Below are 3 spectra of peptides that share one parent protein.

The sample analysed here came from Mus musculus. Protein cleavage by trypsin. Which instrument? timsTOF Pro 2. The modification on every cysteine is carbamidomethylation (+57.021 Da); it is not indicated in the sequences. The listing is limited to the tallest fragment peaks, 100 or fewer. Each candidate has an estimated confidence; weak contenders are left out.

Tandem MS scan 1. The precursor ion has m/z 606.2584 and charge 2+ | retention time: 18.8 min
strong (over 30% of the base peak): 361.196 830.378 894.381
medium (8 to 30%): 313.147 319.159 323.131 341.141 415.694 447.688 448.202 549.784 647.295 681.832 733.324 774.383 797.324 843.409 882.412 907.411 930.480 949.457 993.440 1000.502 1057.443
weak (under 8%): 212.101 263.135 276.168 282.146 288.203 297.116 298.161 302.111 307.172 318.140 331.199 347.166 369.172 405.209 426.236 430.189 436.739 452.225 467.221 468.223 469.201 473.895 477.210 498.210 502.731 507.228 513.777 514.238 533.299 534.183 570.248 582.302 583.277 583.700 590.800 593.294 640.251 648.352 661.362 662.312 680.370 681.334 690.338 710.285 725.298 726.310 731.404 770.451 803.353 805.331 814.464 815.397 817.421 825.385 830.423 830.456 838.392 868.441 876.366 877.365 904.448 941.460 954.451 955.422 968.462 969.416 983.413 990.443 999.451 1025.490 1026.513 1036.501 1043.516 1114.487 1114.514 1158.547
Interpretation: GPYPSSM[Oxidation]DWR (confident)
Fragment ions:
b3 318.140
y2 361.196
y7(2+) 447.688
PSSM[Oxidation]D internal 534.183
y5 710.285
y6-CH4SO 733.324
y6 797.324
y7-CH4SO 830.378
y7-H2O 876.366
y7-NH3 877.365
y7 894.381
y8-CH4SO 993.440
y8 1057.443

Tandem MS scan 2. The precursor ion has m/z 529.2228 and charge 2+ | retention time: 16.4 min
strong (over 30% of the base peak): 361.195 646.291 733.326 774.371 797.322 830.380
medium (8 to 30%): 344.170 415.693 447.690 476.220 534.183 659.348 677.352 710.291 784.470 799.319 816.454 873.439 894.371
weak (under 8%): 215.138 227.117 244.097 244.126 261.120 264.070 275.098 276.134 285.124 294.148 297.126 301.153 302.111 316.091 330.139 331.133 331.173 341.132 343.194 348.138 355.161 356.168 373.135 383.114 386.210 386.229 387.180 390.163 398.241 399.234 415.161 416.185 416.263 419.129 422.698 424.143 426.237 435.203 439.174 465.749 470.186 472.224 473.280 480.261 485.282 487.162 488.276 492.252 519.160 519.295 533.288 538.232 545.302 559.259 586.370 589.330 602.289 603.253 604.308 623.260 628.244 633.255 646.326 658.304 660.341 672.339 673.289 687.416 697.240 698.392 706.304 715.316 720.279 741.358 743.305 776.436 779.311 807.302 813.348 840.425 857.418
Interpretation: YPSSM[Oxidation]DWR (confident)
Fragment ions:
b2 261.120
b3-H2O 330.139
y2-NH3 344.170
y2 361.195
y6-H2O(2+) 390.163
y7-CH4SO(2+) 415.693
y7-NH3(2+) 439.174
y7(2+) 447.690
y3 476.220
PSSM[Oxidation]D internal 534.183
y4-CH4SO 559.259
y4 623.260
y5-CH4SO 646.291
b6 697.240
y5 710.291
y6-CH4SO 733.326
y6-H2O 779.311
y6 797.322
y7 894.371

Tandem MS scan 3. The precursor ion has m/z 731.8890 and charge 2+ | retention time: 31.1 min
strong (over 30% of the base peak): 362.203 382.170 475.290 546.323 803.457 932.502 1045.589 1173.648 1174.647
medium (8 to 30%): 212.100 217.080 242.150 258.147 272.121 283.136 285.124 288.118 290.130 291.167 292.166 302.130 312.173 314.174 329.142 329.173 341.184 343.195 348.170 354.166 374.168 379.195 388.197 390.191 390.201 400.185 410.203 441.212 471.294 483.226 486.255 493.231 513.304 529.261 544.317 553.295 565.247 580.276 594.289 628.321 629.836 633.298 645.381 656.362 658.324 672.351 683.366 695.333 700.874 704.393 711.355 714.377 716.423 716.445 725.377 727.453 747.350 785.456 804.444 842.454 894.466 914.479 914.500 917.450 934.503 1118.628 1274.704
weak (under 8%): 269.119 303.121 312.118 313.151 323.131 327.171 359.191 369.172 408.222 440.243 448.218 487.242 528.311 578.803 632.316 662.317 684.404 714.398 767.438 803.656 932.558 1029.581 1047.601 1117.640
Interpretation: STTGALESAVAIASGK (confident)
Fragment ions:
ES internal 217.080
GAL internal 242.150
b3-H2O 272.121
ESA internal 288.118
b3 290.130
y3 291.167
b4-H2O 329.142
TGAL internal 343.195
y4 362.203
b5-H2O 400.185
y5 475.290
y6-H2O 528.311
y6 546.323
y13-NH3(2+) 578.803
y7 645.381
y8 716.423
b8 747.350
y9-H2O 785.456
y9 803.457
y10-H2O 914.500
b10 917.450
y10 932.502
y11 1045.589
y13 1173.648
y13 isotope 1174.647
y14 1274.704

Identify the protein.
Pro-cathepsin H (Ctsh, P49935).

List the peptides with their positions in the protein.
GPYPSSMDWR (112-121), YPSSMDWR (114-121), STTGALESAVAIASGK (143-158).

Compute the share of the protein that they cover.
A total of 26 of 333 residues (8%).